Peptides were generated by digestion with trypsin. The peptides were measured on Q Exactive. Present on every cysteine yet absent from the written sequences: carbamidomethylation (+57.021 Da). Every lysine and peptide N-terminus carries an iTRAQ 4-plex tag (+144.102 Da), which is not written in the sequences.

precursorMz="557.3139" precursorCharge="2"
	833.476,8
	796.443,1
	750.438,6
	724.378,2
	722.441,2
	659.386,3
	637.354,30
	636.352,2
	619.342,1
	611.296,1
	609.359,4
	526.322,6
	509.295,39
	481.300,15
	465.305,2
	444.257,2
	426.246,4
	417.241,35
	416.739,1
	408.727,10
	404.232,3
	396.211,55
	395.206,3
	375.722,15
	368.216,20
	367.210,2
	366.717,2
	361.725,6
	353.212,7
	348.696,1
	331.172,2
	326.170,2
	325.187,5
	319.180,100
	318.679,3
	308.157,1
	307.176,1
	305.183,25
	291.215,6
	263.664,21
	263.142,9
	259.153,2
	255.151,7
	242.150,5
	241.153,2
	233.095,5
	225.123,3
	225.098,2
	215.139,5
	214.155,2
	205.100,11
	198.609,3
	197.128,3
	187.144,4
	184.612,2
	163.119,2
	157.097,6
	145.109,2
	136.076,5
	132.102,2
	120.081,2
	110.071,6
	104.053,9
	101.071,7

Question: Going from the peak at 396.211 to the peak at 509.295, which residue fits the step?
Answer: The interval measures 113.084 and matches leucine or isoleucine (L/I), residue mass 113.084.

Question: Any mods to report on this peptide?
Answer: No.

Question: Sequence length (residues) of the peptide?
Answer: 9 residues.

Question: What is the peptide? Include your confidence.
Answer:
1. GGHLQLTML [secure]

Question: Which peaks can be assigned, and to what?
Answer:
132.102  y1
263.142  y2
259.153  b2
396.211  b3
509.295  b4
255.151  b4^2
637.354  b5
319.180  b5^2
750.438  b6
375.722  b6^2
426.246  b7^2
619.342  b5-18
366.717  b6-18^2
367.210  b6-17^2
833.476  b7-18
417.241  b7-18^2
368.216  a3
481.300  a4
609.359  a5
722.441  a6
187.144  internal LT-28
197.128  internal LT-18
205.100  internal TM-28
214.155  internal LQ-28
215.139  internal LT
233.095  internal TM
242.150  internal LQ
101.071  Imm-Q
104.053  Imm-M
110.071  Imm-H
145.109  whole tag

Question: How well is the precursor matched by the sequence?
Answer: The calculated m/z equals 557.3140; accordingly, the error equals -0.1 ppm.